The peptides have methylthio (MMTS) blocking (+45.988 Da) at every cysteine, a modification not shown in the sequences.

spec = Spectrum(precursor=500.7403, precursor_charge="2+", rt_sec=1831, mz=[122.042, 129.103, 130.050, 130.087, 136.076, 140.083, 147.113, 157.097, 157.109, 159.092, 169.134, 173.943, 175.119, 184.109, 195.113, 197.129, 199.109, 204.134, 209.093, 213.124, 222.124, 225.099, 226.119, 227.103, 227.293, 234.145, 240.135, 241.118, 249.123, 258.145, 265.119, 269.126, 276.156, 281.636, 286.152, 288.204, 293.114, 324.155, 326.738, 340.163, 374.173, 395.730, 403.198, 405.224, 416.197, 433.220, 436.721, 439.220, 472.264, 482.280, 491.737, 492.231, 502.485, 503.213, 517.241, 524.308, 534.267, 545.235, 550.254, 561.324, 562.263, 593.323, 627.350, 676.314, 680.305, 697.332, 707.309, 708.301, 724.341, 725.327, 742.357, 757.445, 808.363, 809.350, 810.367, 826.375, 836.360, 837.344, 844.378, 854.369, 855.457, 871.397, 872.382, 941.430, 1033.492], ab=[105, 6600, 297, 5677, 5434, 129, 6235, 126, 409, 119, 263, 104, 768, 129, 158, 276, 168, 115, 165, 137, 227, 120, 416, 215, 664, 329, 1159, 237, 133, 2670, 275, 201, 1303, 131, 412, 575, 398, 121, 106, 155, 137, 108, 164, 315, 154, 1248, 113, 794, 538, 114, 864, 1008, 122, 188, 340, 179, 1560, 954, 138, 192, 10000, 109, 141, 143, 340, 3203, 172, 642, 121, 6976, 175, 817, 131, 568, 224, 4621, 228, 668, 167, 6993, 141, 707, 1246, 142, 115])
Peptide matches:
1. REFEYEK (confident)
Formula: C45H65N11O15
Theoretical neutral mass: 999.4662 Da
Mass error: -0.1 ppm
Bonds covered: 6 of 6
Measured neutral mass: 999.466 Da
Interpreted peaks:
ion	m/z
y1-H2O	129.103
y1-NH3	130.087
Y immonium	136.076
y1	147.113
y2-H2O	258.145
internal-EY-CO	265.119
b2-NH3	269.126
y2	276.156
b4 2+	281.636
b2	286.152
internal-EY	293.114
a3	405.224
b3-NH3	416.197
b3	433.220
y3	439.220
parent-H2O 2+	491.737
parent-NH3 2+	492.231
a4	534.267
b4-NH3	545.235
y4-H2O	550.254
b4	562.263
a5	697.332
b5-NH3	708.301
b5	725.327
a6	826.375
b6-H2O	836.360
b6-NH3	837.344
y6	844.378
b6	854.369

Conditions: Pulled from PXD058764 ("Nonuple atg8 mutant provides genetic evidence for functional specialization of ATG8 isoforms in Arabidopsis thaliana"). Source organism: Arabidopsis thaliana. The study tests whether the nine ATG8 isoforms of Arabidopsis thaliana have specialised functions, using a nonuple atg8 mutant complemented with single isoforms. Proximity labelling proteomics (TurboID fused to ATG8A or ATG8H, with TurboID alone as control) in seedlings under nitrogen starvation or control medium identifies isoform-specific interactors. Sample details: strain: Col-0; material: seedlings, 7-day-old; extract: streptavidin pull-down of biotinylated proteins, on-bead trypsin digest. Digest: trypsin. The mass spectrometer used was Orbitrap Exploris 480, with HCD as the fragmentation method.